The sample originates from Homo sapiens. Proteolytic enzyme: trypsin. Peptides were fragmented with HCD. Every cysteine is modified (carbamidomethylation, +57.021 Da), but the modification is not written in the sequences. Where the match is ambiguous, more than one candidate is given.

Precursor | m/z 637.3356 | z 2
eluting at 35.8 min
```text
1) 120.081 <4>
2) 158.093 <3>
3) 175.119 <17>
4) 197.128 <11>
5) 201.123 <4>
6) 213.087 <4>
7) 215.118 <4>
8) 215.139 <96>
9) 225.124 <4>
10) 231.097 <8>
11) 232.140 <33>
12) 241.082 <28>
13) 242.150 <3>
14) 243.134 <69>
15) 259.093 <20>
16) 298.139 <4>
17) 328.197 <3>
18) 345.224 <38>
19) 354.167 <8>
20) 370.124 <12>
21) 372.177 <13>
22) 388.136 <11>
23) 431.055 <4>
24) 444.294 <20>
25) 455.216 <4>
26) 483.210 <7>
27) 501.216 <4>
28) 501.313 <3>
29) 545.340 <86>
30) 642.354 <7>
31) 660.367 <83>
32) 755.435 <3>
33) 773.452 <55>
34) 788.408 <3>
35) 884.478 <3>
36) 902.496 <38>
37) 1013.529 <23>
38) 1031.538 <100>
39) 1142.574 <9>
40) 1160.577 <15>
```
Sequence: IQ[Deamidated]EELDTVIGR
ID confidence: very high
Runners-up: -
Modifications: deamidation on Q2
Precursor error: +0.4 ppm
Bonds covered: 10 of 10
Identified fragments:
- y1-NH3, 158.093
- y1, 175.119
- int(TV), 201.123
- a2, 215.139
- b2-H2O, 225.124
- int(Q[Deamidated]E-CO), 231.097
- y2, 232.140
- int(Q[Deamidated]E-H2O), 241.082
- b2, 243.134
- int(Q[Deamidated]E), 259.093
- y3-NH3, 328.197
- y3, 345.224
- b3-H2O, 354.167
- int(Q[Deamidated]EE-H2O), 370.124
- b3, 372.177
- int(Q[Deamidated]EE), 388.136
- y4, 444.294
- b4-H2O, 483.210
- b4, 501.216
- y5, 545.340
- y6-H2O, 642.354
- y6, 660.367
- y7-H2O, 755.435
- y7, 773.452
- y8-H2O, 884.478
- y8, 902.496
- y9-H2O, 1013.529
- y9, 1031.538
- y10-H2O, 1142.574
- y10, 1160.577